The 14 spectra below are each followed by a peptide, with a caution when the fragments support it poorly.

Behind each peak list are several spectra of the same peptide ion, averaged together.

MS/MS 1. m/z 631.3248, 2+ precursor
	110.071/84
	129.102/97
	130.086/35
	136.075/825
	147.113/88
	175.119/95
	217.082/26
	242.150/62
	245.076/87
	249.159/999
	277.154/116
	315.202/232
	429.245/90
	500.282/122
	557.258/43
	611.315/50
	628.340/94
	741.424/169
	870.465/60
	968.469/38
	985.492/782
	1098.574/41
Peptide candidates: {"YIN[+0.9840]ELQANPAK": "near certain"}
PTMs: deamidation on N3
Share of listed intensity explained: 95%
Peaks accounted for: [(147.113, "y1"), (315.202, "y3"), (429.245, "y4"), (500.282, "y5"), (628.340, "y6"), (741.424, "y7"), (870.465, "y8"), (985.492, "y9"), (1098.574, "y10"), (277.154, "b2"), (129.102, "y1-H2O"), (130.086, "y1-NH3"), (611.315, "y6-NH3"), (968.469, "y9-NH3"), (249.159, "a2"), (217.082, "int. N[+0.9840]E-CO"), (242.150, "int. LQ"), (245.076, "int. N[+0.9840]E"), (136.075, "imm(Y)")]

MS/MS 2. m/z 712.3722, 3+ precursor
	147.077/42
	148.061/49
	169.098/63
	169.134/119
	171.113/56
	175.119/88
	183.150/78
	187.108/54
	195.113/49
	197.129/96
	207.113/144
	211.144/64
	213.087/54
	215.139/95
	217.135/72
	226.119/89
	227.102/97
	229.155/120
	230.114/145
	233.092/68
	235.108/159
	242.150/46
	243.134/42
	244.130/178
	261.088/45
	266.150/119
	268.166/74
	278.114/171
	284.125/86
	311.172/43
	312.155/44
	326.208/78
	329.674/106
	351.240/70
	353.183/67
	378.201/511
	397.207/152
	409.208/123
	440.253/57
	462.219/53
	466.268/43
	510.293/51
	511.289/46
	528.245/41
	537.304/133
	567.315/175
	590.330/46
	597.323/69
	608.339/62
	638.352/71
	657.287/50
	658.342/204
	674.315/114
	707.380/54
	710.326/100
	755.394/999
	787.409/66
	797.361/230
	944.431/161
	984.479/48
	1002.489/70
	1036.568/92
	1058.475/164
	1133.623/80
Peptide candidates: {"YNPVAELQSPPAIPPVDKAE": "very likely"}
PTMs: none
Share of listed intensity explained: 67%
Peaks accounted for: [(148.061, "y1"), (462.219, "y4"), (658.342, "y6"), (329.674, "y6++"), (755.394, "y7"), (378.201, "y7++"), (1036.568, "y10"), (1133.623, "y11"), (567.315, "y11++"), (278.114, "b2"), (674.315, "b6"), (1002.489, "b9"), (261.088, "b2-NH3"), (528.245, "b5-NH3"), (657.287, "b6-NH3"), (984.479, "b9-H2O"), (169.098, "int. PA"), (169.134, "int. PV-CO"), (171.113, "int. VA"), (183.150, "int. IP-CO"), (195.113, "int. PP"), (197.129, "int. PV"), (211.144, "int. IP"), (215.139, "int. EL-CO"), (242.150, "int. LQ"), (243.134, "int. EL"), (244.130, "int. DK"), (266.150, "int. PPA"), (268.166, "int. PVA"), (311.172, "int. NPV"), (312.155, "int. PVD"), (353.183, "int. SPPA"), (397.207, "int. PVAE"), (409.208, "int. PPVD"), (440.253, "int. PVDK"), (510.293, "int. PVAEL"), (511.289, "int. PVDKA"), (537.304, "int. PPVDK"), (608.339, "int. PPVDKA"), (638.352, "int. PVAELQ")]

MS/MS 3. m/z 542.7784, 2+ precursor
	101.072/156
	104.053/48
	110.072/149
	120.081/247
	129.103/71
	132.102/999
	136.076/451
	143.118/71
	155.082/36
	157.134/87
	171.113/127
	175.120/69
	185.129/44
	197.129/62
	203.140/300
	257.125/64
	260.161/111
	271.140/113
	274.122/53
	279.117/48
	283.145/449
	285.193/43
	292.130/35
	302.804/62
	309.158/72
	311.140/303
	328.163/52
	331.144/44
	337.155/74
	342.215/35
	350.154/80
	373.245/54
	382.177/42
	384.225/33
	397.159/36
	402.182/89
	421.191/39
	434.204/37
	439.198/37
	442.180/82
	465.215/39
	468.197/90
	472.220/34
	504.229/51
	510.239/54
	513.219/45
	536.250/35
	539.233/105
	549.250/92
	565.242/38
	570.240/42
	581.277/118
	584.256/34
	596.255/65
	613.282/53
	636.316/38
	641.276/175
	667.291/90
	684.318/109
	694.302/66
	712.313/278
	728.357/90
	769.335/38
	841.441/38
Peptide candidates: {"YFMAAGAIGAL": "near certain"}
PTMs: none
Share of listed intensity explained: 65%
Peaks accounted for: [(132.102, "y1"), (203.140, "y2"), (260.161, "y3"), (373.245, "y4"), (311.140, "b2"), (442.180, "b3"), (513.219, "b4"), (584.256, "b5"), (641.276, "b6"), (712.313, "b7"), (185.129, "y2-H2O"), (694.302, "b7-H2O"), (283.145, "a2"), (613.282, "a6"), (684.318, "a7"), (143.118, "int. IG-CO"), (171.113, "int. IG"), (271.140, "int. AAGA"), (274.122, "int. MAA"), (279.117, "int. FM"), (331.144, "int. MAAG"), (350.154, "int. FMA"), (421.191, "int. FMAA"), (104.053, "imm(M)"), (120.081, "imm(F)"), (136.076, "imm(Y)")]

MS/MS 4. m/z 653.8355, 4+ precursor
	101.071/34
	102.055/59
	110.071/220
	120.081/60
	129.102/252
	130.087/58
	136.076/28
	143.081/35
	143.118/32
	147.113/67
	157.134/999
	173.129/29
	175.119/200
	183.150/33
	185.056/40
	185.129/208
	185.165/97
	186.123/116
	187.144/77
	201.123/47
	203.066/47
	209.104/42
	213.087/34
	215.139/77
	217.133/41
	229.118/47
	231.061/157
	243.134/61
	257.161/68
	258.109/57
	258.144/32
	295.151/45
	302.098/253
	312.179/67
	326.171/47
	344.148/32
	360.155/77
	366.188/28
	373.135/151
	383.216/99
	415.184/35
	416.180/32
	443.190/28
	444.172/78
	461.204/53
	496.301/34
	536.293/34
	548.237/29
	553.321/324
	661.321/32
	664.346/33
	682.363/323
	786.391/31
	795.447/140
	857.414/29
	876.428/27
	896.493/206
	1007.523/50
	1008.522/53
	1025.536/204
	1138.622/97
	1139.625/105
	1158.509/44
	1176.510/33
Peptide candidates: {"AIDDAAAGKPF[+0.9840]DTSLLETLEGLAHR": "near certain"}
PTMs: deamidation on F11
Share of listed intensity explained: 79%
Peaks accounted for: [(175.119, "y1"), (312.179, "y2"), (383.216, "y3"), (496.301, "y4"), (553.321, "y5"), (682.363, "y6"), (795.447, "y7"), (896.493, "y8"), (1025.536, "y9"), (1138.622, "y10"), (185.129, "b2"), (415.184, "b4"), (295.151, "y2-NH3"), (366.188, "y3-NH3"), (536.293, "y5-NH3"), (1007.523, "y9-H2O"), (157.134, "a2"), (143.081, "int. AA"), (173.129, "int. SL-CO"), (186.123, "int. GK"), (187.144, "int. TL-CO"), (201.123, "int. SL"), (203.066, "int. DD-CO"), (209.104, "int. AH"), (215.139, "int. TL"), (229.118, "int. ID"), (231.061, "int. DD"), (243.134, "int. LE"), (257.161, "int. AGK"), (258.109, "int. DAA"), (302.098, "int. DDA"), (344.148, "int. IDD"), (373.135, "int. DDAA"), (102.055, "imm(E)"), (110.071, "imm(H)"), (120.081, "imm(F)"), (1008.522, "y9-H2O 13C"), (1139.625, "y10 13C")]

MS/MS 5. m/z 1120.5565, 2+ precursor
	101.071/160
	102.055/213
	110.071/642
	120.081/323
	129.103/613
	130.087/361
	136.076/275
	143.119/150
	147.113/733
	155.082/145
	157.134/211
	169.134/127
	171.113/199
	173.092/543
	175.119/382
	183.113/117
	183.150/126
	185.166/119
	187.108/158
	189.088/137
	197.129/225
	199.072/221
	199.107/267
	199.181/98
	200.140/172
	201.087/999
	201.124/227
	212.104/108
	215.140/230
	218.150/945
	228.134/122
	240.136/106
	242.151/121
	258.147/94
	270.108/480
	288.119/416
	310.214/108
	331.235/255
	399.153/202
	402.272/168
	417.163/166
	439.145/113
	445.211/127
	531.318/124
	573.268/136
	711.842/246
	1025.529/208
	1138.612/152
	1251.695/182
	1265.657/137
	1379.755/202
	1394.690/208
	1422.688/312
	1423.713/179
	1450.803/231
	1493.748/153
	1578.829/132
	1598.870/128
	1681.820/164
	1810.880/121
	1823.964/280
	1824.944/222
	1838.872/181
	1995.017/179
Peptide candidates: {"AESEPEFAQLLNATSVEAIAK with a sodium ion in place of a proton (+21.982 Da) (unlocalised)": "toss-up", "AESEPEFAQLINATSVEAIAK with a sodium ion in place of a proton (+21.982 Da) (unlocalised)": "toss-up"}
Peaks accounted for under the best match: [(147.113, "y1"), (218.150, "y2"), (331.235, "y3"), (402.272, "y4"), (1025.529, "y10"), (1138.612, "y11"), (1251.695, "y12"), (1379.755, "y13"), (1450.803, "y14"), (1823.964, "y17"), (201.087, "b2"), (288.119, "b3"), (417.163, "b4"), (129.103, "y1-H2O"), (130.087, "y1-NH3"), (200.140, "y2-H2O"), (201.124, "y2-NH3"), (270.108, "b3-H2O"), (399.153, "b4-H2O"), (173.092, "a2"), (187.108, "int. SV"), (189.088, "int. TS"), (228.134, "int. LN"), (242.151, "int. QL"), (445.211, "int. PEFA"), (573.268, "int. PEFAQ"), (101.071, "imm(Q)"), (102.055, "imm(E)"), (120.081, "imm(F)"), (1824.944, "y17 13C")]

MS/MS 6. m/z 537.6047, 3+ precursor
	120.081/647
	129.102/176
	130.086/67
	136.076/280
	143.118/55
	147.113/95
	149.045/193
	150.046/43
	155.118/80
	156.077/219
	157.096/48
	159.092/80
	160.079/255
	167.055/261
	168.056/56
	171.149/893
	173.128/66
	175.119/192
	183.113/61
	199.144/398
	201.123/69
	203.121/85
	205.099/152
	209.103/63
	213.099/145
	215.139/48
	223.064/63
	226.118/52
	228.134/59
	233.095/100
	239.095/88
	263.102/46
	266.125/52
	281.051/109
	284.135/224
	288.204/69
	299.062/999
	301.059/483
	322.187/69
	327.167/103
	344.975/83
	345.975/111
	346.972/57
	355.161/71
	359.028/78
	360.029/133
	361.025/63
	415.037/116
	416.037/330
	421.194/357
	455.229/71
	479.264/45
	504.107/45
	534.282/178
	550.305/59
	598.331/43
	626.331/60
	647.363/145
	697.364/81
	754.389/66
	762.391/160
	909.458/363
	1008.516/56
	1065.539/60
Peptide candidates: {"VVMTN[+0.9840]GVFDILHAGH": "near certain"}
PTMs: deamidation on N5
Share of listed intensity explained: 41%
Peaks accounted for: [(156.077, "y1"), (213.099, "y2"), (284.135, "y3"), (421.194, "y4"), (534.282, "y5"), (647.363, "y6"), (762.391, "y7"), (909.458, "y8"), (455.229, "y8++"), (1008.516, "y9"), (1065.539, "y10"), (199.144, "b2"), (266.125, "y3-H2O"), (171.149, "a2"), (322.187, "int. LHA"), (479.264, "int. DILH"), (120.081, "imm(F)")]

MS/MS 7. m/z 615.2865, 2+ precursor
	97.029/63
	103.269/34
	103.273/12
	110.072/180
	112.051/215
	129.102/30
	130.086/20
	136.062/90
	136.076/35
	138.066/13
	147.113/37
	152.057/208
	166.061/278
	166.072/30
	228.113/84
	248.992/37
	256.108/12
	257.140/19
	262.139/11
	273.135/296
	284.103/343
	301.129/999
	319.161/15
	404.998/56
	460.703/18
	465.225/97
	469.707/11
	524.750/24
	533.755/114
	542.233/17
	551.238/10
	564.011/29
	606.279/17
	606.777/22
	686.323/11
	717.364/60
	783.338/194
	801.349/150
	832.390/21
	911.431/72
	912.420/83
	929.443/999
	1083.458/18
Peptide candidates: {"YHPDRNQGDK": "near certain"}
PTMs: none
Share of listed intensity explained: 61%
Peaks accounted for: [(147.113, "y1"), (262.139, "y2"), (319.161, "y3"), (717.364, "y6"), (832.390, "y7"), (929.443, "y8"), (465.225, "y8++"), (533.755, "y9++"), (301.129, "b2"), (1083.458, "b9"), (542.233, "b9++"), (129.102, "y1-H2O"), (130.086, "y1-NH3"), (912.420, "y8-NH3"), (524.750, "y9-H2O++"), (273.135, "a2"), (606.279, "precursor-H2O++"), (606.777, "precursor-NH3++"), (110.072, "imm(H)"), (136.076, "imm(Y)")]

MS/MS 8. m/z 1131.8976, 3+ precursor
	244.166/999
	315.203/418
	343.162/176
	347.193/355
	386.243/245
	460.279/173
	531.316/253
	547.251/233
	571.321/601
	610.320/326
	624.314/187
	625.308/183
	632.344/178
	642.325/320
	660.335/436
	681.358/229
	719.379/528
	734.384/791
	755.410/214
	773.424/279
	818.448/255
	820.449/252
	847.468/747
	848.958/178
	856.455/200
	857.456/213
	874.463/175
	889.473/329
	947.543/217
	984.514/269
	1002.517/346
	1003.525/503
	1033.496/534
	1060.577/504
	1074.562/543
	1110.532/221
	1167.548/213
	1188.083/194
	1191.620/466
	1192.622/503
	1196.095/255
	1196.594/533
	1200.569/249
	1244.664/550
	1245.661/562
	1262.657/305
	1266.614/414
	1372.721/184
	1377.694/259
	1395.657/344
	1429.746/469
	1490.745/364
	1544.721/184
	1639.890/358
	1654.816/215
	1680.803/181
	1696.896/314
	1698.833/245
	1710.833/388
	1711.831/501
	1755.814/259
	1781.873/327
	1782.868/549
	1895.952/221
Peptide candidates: {"WTSTAIITQPDVGQIAGYNN[+0.9840]AMNVIYGQAAPK": "likely", "WTSTAIITQPDVGQIAGYN[+0.9840]NAMNVIYGQAAPK": "long shot", "WTSTAIITQPDVGQ[+0.9840]IAGYNNAMNVIYGQAAPK": "long shot"}
Peaks accounted for under the best match: [(244.166, "y2"), (315.203, "y3"), (386.243, "y4"), (571.321, "y6"), (734.384, "y7"), (847.468, "y8"), (1060.577, "y10"), (1191.620, "y11"), (1262.657, "y12"), (1377.694, "y13"), (1654.816, "y15"), (1711.831, "y16"), (1782.868, "y17"), (1895.952, "y18"), (1196.594, "y23++"), (547.251, "b5"), (660.335, "b6"), (773.424, "b7"), (874.463, "b8"), (1002.517, "b9"), (1245.661, "y12-NH3"), (1188.083, "y23-NH3++"), (642.325, "b6-H2O"), (755.410, "b7-H2O"), (856.455, "b8-H2O"), (984.514, "b9-H2O"), (632.344, "a6"), (610.320, "int. PDVGQI"), (857.456, "b8-H2O 13C"), (1192.622, "y11 13C")]

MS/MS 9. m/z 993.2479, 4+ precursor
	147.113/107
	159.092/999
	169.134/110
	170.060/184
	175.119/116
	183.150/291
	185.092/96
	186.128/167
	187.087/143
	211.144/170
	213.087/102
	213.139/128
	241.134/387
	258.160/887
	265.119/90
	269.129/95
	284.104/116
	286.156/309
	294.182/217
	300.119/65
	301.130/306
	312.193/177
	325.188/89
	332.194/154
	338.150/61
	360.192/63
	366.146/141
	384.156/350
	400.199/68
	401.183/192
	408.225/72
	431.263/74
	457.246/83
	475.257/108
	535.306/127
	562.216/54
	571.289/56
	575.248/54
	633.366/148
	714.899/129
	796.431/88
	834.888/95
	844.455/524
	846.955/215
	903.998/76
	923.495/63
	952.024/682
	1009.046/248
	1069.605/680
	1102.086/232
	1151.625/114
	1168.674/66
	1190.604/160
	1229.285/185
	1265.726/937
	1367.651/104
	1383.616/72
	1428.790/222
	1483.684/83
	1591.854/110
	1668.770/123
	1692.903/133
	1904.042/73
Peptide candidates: {"WVDPSFDQSKYDSIVWNPITYYPVPKPSTQVGQK": "very likely"}
PTMs: none
Share of listed intensity explained: 77%
Peaks accounted for: [(147.113, "y1"), (332.194, "y3"), (431.263, "y4"), (844.455, "y8"), (1069.605, "y10"), (535.306, "y10++"), (1168.674, "y11"), (1265.726, "y12"), (633.366, "y12++"), (1428.790, "y13"), (714.899, "y13++"), (1591.854, "y14"), (796.431, "y14++"), (1692.903, "y15"), (846.955, "y15++"), (952.024, "y17++"), (1009.046, "y18++"), (1102.086, "y19++"), (1151.625, "y20++"), (1190.604, "y31+++"), (286.156, "b2"), (401.183, "b3"), (1668.770, "b14"), (834.888, "b14++"), (258.160, "a2"), (183.150, "int. PI-CO"), (185.092, "int. PS"), (211.144, "int. PI"), (213.087, "int. DP"), (265.119, "int. TY"), (294.182, "int. PVP"), (300.119, "int. DPS"), (301.130, "int. WN"), (312.193, "int. PIT"), (325.188, "int. NPI"), (360.192, "int. YPV"), (400.199, "int. VWN"), (457.246, "int. YPVP"), (475.257, "int. PITY"), (575.248, "int. PSFDQ"), (159.092, "imm(W)")]

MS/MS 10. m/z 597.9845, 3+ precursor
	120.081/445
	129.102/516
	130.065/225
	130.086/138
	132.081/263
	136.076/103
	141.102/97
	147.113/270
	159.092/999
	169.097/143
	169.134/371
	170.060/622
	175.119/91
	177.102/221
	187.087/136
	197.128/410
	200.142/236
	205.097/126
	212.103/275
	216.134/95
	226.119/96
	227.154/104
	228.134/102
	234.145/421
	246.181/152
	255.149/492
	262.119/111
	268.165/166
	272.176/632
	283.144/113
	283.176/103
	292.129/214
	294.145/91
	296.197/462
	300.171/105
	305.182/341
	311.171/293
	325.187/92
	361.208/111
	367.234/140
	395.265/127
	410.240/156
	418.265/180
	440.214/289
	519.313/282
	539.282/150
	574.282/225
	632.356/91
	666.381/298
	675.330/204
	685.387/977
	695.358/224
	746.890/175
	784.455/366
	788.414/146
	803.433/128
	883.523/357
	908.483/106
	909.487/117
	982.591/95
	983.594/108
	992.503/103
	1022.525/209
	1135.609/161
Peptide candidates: {"WLNDKLNNQFTLASK": "near certain"}
PTMs: none
Share of listed intensity explained: 37%
Peaks accounted for: [(147.113, "y1"), (234.145, "y2"), (305.182, "y3"), (418.265, "y4"), (519.313, "y5"), (666.381, "y6"), (908.483, "y8"), (1022.525, "y9"), (1135.609, "y10"), (632.356, "y11++"), (746.890, "y13++"), (803.433, "y14++"), (300.171, "b2"), (129.102, "y1-H2O"), (130.086, "y1-NH3"), (216.134, "y2-H2O"), (272.176, "a2"), (120.081, "imm(F)"), (159.092, "imm(W)"), (909.487, "y8 13C")]

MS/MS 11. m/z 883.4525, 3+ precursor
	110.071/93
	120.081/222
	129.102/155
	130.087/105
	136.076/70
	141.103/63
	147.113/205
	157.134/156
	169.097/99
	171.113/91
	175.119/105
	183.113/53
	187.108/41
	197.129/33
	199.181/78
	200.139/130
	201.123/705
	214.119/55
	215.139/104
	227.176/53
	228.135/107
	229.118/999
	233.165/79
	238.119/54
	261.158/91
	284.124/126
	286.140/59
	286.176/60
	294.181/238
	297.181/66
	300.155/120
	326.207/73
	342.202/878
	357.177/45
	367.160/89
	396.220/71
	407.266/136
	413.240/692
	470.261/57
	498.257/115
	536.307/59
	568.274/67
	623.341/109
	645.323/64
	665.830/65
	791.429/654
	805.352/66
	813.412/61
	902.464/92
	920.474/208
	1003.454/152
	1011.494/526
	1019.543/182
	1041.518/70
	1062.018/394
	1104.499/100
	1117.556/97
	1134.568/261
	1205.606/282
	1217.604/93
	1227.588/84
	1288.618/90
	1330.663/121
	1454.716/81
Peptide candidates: {"DLLAITPGENAVNIADVEPASELFK with a sodium ion in place of a proton (+21.982 Da); the site is not settled": "near certain"}
Peaks accounted for: [(147.113, "y1"), (294.181, "y2"), (407.266, "y3"), (536.307, "y4"), (623.341, "y5"), (791.429, "y7"), (396.220, "y7++"), (920.474, "y8"), (1019.543, "y9"), (1134.568, "y10"), (1205.606, "y11"), (1011.494, "y19++"), (1062.018, "y20++"), (229.118, "b2"), (342.202, "b3"), (413.240, "b4"), (1117.556, "b11"), (1330.663, "b13"), (129.102, "y1-H2O"), (130.087, "y1-NH3"), (902.464, "y8-H2O"), (201.123, "a2"), (141.103, "int. PA-CO"), (169.097, "int. PA"), (171.113, "int. AV"), (197.129, "int. IT-H2O"), (199.181, "int. LL-CO"), (200.139, "int. NI-CO"), (214.119, "int. VN"), (215.139, "int. IT"), (227.176, "int. LL"), (228.135, "int. NI"), (233.165, "int. LF-CO"), (261.158, "int. LF"), (286.140, "int. ADV"), (286.176, "int. AIT"), (300.155, "int. IAD"), (498.257, "int. PASEL"), (645.323, "int. PASELF"), (120.081, "imm(F)")]

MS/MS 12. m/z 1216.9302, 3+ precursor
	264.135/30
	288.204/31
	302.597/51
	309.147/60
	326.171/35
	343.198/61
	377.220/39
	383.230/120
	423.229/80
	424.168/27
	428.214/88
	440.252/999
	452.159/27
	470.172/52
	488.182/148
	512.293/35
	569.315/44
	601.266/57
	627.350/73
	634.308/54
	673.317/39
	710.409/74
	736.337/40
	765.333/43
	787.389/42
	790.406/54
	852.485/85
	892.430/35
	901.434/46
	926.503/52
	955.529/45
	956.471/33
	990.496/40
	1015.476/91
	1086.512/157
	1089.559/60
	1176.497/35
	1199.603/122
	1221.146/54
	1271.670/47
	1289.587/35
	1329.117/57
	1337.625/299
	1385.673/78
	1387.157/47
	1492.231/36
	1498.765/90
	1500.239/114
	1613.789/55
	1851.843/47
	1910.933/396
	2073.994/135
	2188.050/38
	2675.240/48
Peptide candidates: {"VYAC[+57.0215]RIIVPGMSDIYPAEDLWLANNSMGSHLR": "near certain"}
PTMs: carbamidomethylation on C4
Share of listed intensity explained: 43%
Peaks accounted for: [(288.204, "y2"), (512.293, "y4"), (569.315, "y5"), (787.389, "y7"), (901.434, "y8"), (1015.476, "y9"), (1086.512, "y10"), (1199.603, "y11"), (1385.673, "y12"), (1498.765, "y13"), (1613.789, "y14"), (1910.933, "y17"), (2073.994, "y18"), (1337.625, "y24++"), (1387.157, "y25++"), (1500.239, "y27++"), (1329.117, "y24-NH3++"), (488.182, "int. PGMSD"), (601.266, "int. PGMSDI")]

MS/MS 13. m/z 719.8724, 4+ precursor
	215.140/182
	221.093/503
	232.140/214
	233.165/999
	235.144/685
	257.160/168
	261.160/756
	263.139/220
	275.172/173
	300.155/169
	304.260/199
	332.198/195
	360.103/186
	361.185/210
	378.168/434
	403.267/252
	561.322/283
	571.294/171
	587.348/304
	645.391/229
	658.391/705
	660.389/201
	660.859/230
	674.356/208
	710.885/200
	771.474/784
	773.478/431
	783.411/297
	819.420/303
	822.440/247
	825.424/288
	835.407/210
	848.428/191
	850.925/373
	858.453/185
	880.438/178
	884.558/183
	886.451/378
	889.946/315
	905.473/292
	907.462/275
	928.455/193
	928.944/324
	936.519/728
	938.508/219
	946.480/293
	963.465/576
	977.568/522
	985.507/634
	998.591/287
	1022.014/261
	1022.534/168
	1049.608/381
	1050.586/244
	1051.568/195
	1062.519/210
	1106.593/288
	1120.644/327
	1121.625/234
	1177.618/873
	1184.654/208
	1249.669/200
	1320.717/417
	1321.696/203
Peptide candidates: {"YGLSAGHSLVIEDDVAEALYQELKQK": "near certain"}
PTMs: none
Share of listed intensity explained: 33%
Peaks accounted for: [(275.172, "y2"), (403.267, "y3"), (645.391, "y5"), (936.519, "y7"), (1049.608, "y8"), (1120.644, "y9"), (1249.669, "y10"), (1320.717, "y11"), (660.859, "y11++"), (825.424, "y14++"), (889.946, "y15++"), (946.480, "y16++"), (819.420, "y22+++"), (848.428, "y23+++"), (221.093, "b2"), (886.451, "b9"), (985.507, "b10"), (257.160, "y2-H2O"), (378.168, "b8-H2O++"), (858.453, "a9"), (300.155, "int. VAE"), (360.103, "int. EDD")]

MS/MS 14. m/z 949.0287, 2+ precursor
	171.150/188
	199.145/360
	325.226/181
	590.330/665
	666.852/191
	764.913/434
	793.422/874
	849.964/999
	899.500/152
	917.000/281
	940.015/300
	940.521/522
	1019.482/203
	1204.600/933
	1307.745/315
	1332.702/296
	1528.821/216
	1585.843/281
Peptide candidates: {"VVIGPVKGKENADSTLNR": "very likely"}
PTMs: none
Share of listed intensity explained: 92%
Peaks accounted for: [(590.330, "y5"), (1019.482, "y9"), (1204.600, "y11"), (1332.702, "y12"), (666.852, "y12++"), (1528.821, "y14"), (764.913, "y14++"), (1585.843, "y15"), (793.422, "y15++"), (849.964, "y16++"), (899.500, "y17++"), (199.145, "b2"), (1307.745, "b13"), (171.150, "a2"), (940.521, "precursor-NH3++"), (325.226, "int. PVK")]

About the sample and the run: Taxonomy: Escherichia coli. How were the ions fragmented? By HCD.